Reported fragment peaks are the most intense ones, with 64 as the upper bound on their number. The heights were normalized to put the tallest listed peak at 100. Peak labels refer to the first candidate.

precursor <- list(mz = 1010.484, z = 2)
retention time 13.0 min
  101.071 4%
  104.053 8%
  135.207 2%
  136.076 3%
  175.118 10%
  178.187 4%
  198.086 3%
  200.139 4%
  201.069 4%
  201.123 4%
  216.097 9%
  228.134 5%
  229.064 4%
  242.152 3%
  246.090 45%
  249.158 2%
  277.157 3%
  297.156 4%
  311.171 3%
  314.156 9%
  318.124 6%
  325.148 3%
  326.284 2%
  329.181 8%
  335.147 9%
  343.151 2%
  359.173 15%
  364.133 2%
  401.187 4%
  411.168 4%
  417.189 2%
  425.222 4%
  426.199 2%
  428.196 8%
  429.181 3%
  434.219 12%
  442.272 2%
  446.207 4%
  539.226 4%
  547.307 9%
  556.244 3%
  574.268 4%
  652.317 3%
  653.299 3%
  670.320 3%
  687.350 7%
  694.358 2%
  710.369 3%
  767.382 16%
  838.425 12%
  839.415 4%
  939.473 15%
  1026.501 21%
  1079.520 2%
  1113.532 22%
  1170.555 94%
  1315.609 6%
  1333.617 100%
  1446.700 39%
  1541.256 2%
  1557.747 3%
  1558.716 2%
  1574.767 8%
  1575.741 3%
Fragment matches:
175.118  y1
335.147  y2
434.219  y3
547.307  y4
710.369  y5
767.382  y6
838.425  y7
939.473  y8
1026.501  y9
1113.532  y10
1170.555  y11
1333.617  y12
1446.700  y13
1574.767  y14
246.090  b2
359.173  b3
446.207  b4
574.268  b5
687.350  b6
318.124  y2-NH3
417.189  y3-NH3
1315.609  y12-H2O
1557.747  y14-NH3
229.064  b2-NH3
428.196  b4-H2O
429.181  b4-NH3
670.320  b6-NH3
198.086  internal-SQ-H2O
200.139  internal-NL-CO
201.123  internal-LS
216.097  internal-SQ
228.134  internal-NL
242.152  internal-QL
311.171  internal-LSQ-H2O
329.181  internal-LSQ
101.071  imm(Q)
104.053  imm(M)
136.076  imm(Y)
Putative peptide: MNLSQLYGSSTAGYIVC(cam)R, very strong, 99%
Mods: carbamidomethylation on C17
Calculated mass: 2018.9554 Da
Explained intensity: 87%
Cleavages seen: 16 of 17
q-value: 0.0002
Residues whose order the peaks leave open: M1-N2

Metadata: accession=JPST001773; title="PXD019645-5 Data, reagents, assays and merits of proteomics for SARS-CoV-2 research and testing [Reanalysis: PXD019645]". The protease here was trypsin. These spectra were measured on Orbitrap Fusion Lumos.